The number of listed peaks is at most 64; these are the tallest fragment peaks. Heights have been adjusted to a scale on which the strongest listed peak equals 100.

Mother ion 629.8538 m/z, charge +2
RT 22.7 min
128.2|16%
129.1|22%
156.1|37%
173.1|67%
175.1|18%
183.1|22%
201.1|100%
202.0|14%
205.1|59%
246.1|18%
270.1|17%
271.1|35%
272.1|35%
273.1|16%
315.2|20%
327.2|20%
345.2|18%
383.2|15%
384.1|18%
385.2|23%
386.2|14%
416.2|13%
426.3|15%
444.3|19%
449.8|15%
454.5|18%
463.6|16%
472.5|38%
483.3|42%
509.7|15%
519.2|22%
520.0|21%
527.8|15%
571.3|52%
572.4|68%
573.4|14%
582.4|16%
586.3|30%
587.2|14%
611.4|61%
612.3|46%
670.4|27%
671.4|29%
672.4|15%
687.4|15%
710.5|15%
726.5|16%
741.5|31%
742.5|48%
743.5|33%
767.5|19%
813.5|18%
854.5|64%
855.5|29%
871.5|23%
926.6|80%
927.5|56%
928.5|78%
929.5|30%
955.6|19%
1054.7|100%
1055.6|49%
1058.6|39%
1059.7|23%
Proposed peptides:
1. VTSGVKPSGLQVS, near certain, 99%
PTMs: none
Mass error: +0.1 ppm
Explained intensity: 43%
Backbone bonds with an ion: 7 of 12
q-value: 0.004
Protein: Periaxin (Prx, O55103)
Protein positions: 1058-1070
Protein's organism: Mus musculus
Measured neutral mass: 1257.693 Da
Cleavage: one end was not made by the enzyme
Residues the ladder does not order: V1-T2, S3-G4, P7-G9, V12-S13
Explained peaks: 173.1 -> a2, 183.1 -> b2-H2O, 201.1 -> b2, 205.1 -> y2, 270.1 -> b3-H2O, 327.2 -> b4-H2O, 345.2 -> b4, 416.2 -> a5, 426.3 -> b5-H2O, 444.3 -> b5, 527.8 -> b11++, 572.4 -> b6, 573.4 -> b6 M+1, 670.4 -> y7-NH3, 687.4 -> y7, 813.5 -> b9, 926.6 -> b10, 927.5 -> b10 M+1, 1054.7 -> b11, 1055.6 -> b11 M+1, 1058.6 -> y11, 1059.7 -> y11 M+1

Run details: The sample originates from Mus musculus. Conditions of this sample: strain: C57BL/6J; material: sciatic nerve myelin fraction (pooled nerves); extract: myelin isolated by sucrose gradient ultracentrifugation. Peptides were produced with trypsin as the protease. MS2 spectra: HCD, acquired on Orbitrap Fusion Lumos. Expect fragment mass errors of up to 0.5 m/z.